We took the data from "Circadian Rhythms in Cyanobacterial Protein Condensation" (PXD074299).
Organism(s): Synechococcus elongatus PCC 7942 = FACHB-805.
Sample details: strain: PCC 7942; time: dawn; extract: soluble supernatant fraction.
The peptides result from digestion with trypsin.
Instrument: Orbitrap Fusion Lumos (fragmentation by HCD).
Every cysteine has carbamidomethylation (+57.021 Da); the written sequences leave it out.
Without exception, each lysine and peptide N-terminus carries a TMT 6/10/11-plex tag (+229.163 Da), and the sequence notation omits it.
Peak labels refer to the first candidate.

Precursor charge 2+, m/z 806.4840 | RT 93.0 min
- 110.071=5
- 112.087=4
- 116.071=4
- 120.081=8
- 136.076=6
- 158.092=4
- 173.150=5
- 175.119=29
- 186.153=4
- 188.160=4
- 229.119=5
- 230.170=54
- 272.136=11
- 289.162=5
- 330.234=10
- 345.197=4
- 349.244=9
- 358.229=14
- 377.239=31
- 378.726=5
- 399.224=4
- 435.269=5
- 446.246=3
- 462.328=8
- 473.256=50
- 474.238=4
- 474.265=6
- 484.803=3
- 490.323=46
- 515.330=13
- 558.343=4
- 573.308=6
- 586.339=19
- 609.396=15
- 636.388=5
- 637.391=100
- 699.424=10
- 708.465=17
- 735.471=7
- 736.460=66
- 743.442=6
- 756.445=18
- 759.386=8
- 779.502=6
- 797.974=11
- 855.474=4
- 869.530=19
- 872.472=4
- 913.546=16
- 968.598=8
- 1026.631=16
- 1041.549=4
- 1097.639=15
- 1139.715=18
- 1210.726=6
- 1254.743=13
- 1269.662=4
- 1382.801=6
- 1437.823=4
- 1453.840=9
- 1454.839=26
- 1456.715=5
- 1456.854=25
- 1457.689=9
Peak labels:
175.12: y1 +R
289.16: y2 +N
515.33: y4 +LI
743.44: y6 +VE
913.55: y8 +GI
1026.63: y9 +I
1139.72: y10 +I
1254.74: y11 +D
358.23: b1 +Q
473.26: b2 +D
586.34: b3 +I
699.42: b4 +I
756.45: b5 +G
869.53: b6 +I
968.60: b7 +V
1097.64: b8 +E
1210.73: b9 +L
158.09: y1-NH3
272.14: y2-NH3
330.23: a1
558.34: a3
797.97: prec-NH3²⁺
399.22: internal DIIG
112.09: imm(R-NH3)
230.17: intact tag
474.27: b2 isotope
Best hit: QDIIGIVELINR, 0.99
Mods: only the fixed ones | Molecular formula: C69[13C]4H127N18[15N]O21 | Error: -1.5 ppm | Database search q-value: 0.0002 | Protein: GAF (Synpcc7942_1998, Q31LP1)
Further peaks fit a co-eluting peptide: DEVWIASVFYR [z=2] - b2 474.24, b3 573.31, b4 759.39, y7 855.47, b5 872.47, y8 1041.55, y10 1269.66